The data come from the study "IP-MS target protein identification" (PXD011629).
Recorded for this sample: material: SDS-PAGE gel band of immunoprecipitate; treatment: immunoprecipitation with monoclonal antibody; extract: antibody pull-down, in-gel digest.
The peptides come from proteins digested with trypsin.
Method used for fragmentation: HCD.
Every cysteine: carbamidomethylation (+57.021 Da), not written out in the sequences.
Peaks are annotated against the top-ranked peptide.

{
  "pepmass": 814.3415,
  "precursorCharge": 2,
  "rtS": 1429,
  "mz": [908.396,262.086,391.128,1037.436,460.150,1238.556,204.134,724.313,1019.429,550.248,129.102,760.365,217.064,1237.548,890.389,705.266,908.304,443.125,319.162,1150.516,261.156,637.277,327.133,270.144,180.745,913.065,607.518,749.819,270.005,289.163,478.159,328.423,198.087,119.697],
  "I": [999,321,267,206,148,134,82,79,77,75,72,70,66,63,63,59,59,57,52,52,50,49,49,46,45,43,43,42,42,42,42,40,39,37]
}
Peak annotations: y2 at 204.13; y3 at 319.16; y6 at 550.25; y7 at 637.28; y8 at 724.31; y10 at 908.40; y11 at 1037.44; y12 at 1150.52; y13 at 1237.55; b2 at 262.09; b3 at 391.13; b4 at 478.16; y1-H2O at 129.10; y10-H2O at 890.39; y11-H2O at 1019.43; b2-CH4SO at 198.09; b3-CH4SO at 327.13; b4-H2O at 460.15
Assignment: M(+15.99)NESLEPSSSSGSN(+0.98)GK
ID confidence: confident
Modifications: oxidation on M1 and deamidation on N14
Molecular formula: C62H102N18O31S
Monoisotopic mass: 1626.6679 Da
Precursor mass error: +0.3 ppm
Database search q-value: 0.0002
From protein: Ras-related protein Rab-3D (RAB3D, O95716)
Position in protein: 187-202
Taxon: Homo sapiens
Order taken from the database: M1-N2, P7-S8, S11-S13, G15-K16